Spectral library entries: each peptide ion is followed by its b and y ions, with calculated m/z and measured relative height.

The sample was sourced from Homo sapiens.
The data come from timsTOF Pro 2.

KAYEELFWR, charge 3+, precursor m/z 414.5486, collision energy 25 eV
	246.626;53.5% <b4^2+>
	361.198;54.3% <y2>
	363.203;34.9% <b3>
	492.245;59.9% <b4>
	508.267;97.4% <y3>
	557.272;17.2% <y8^2+>
	621.288;100.0% <b5>
	621.351;34.9% <y4>
	734.372;13.4% <b6>
	750.393;21.1% <y5>

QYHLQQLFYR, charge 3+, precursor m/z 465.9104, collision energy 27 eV
	338.182;52.0% <y2>
	429.188;27.5% <b3>
	485.251;100.0% <y3>
	542.272;13.4% <b4>
	598.335;32.1% <y4>
	670.331;11.9% <b5>
	726.393;29.8% <y5>
	798.389;11.1% <b6>
	854.452;8.8% <y6>
	967.536;9.3% <y7>

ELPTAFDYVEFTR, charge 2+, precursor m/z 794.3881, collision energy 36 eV
	243.134;9.9% <b2>
	276.167;12.5% <y2>
	340.187;15.6% <b3>
	423.235;59.2% <y3>
	441.234;15.6% <b4>
	512.271;30.1% <b5>
	552.278;85.4% <y4>
	651.346;65.6% <y5>
	659.340;31.1% <b6>
	774.367;21.4% <b7>
	814.409;87.7% <y6>
	929.436;91.6% <y7>
	937.430;22.4% <b8>
	1036.499;7.7% <b9>
	1076.505;100.0% <y8>
	1147.542;39.8% <y9>
	1248.589;29.9% <y10>
	1345.642;39.6% <y11>

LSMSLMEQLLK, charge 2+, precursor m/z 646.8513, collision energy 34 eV
	201.123;77.5% <b2>
	332.164;42.6% <b3>
	419.196;7.8% <b4>
	501.340;48.8% <y4>
	630.382;100.0% <y5>
	761.423;91.5% <y6>
	874.507;48.1% <y7>
	961.539;48.1% <y8>
	1092.579;35.7% <y9>
	1179.611;29.5% <y10>